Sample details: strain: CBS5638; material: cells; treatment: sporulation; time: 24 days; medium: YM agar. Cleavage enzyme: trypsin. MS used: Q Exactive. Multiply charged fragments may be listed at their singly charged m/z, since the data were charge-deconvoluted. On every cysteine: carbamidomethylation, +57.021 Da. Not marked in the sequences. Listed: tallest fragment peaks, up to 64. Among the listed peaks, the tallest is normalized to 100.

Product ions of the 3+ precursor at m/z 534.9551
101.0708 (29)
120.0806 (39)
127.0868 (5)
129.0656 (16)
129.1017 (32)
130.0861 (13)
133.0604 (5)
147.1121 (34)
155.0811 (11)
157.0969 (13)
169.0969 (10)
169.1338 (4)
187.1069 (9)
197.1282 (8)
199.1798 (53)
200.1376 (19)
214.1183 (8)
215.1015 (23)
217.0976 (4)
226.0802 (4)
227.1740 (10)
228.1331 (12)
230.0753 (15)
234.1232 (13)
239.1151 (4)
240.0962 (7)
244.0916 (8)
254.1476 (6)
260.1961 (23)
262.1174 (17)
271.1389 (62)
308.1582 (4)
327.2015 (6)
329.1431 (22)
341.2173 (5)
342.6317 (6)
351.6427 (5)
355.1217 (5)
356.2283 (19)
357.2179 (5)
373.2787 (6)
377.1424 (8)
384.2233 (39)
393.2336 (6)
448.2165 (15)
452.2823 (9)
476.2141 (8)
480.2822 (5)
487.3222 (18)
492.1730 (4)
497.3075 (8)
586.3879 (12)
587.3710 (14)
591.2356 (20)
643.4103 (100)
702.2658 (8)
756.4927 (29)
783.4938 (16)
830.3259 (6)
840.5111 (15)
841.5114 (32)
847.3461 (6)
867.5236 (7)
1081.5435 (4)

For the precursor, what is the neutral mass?
The expression (m/z − 1.00728) × 3 evaluates to 1601.843 Da.

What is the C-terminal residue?
Lysine, K.

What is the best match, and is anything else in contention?
VDNFDQQLGVNIIK [99%]

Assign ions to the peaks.
  101.0708 Q immonium
  120.0806 F immonium
  129.1017 y1-H2O+
  130.0861 y1-NH3+
  147.1121 y1+
  187.1069 a2+
  215.1015 b2+
  260.1961 y2+
  271.1389 int GVN
  327.2015 int VNI
  329.1431 b3+
  341.2173 int NII
  373.2787 y3+
  377.1424 int DNF
  384.2233 int LGVN
  448.2165 a4+
  476.2141 b4+
  487.3222 y4+
  492.1730 int DNFD
  586.3879 y5+
  591.2356 b5+
  643.4103 y6+
  702.2658 b6-NH3+
  756.4927 y7+
  830.3259 b7-NH3+
  847.3461 b7+
  867.5236 y8-NH3+

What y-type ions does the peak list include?
y1, y2, y3, y4, y5, y6 and y7.

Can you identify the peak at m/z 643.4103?
m/z 643.4103 is identified as y6+, representing the last 6 residues (GVNIIK), charge 1+.

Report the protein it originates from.
Chaperone ATPase (DASC09_038760, A0AAV5QPB2, Saccharomycopsis crataegensis), residues 453 to 466.

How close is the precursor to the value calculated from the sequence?
Theoretical m/z = 534.9544, thus error = +1.3 ppm.